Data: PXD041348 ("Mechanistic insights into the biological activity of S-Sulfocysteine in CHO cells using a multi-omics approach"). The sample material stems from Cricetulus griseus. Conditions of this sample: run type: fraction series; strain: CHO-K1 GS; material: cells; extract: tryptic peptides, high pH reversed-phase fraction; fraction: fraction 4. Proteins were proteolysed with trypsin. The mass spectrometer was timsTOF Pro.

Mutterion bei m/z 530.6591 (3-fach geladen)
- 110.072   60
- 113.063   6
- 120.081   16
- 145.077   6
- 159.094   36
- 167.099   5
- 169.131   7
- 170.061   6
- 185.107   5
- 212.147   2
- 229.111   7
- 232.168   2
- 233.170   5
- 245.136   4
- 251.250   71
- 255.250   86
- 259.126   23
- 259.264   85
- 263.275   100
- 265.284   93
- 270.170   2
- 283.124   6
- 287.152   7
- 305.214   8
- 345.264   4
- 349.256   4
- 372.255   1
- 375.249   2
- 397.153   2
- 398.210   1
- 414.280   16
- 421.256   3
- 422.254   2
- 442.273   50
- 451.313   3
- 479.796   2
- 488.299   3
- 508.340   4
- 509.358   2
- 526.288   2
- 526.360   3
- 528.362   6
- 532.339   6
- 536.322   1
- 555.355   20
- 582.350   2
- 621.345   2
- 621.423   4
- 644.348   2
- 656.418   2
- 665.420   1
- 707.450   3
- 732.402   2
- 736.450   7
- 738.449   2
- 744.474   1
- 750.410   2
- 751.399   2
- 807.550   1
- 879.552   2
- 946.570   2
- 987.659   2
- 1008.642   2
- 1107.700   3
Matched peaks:
  508.340 y2 +GK[+304.2071]
  621.423 y3 +L
  736.450 y4 +D
  442.273 b1 +[+304.2071]-H
  555.355 b2 +L
  414.280 a1
  110.072 imm. H
  305.214 intact tag
Call: [+304.2071]-HLIWDLGK[+304.2071] (confidence 0.99)
Molecular formula: C63[13C]14H122N14[15N]4O17 | Monoisotopic mass: 1588.9586 Da | Mass error: -2.0 ppm | Bonds covered: 5 of 7 | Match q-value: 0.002 | Neutral mass: 1588.955 Da | Order not shown by the fragments: I3-W4, G7-K8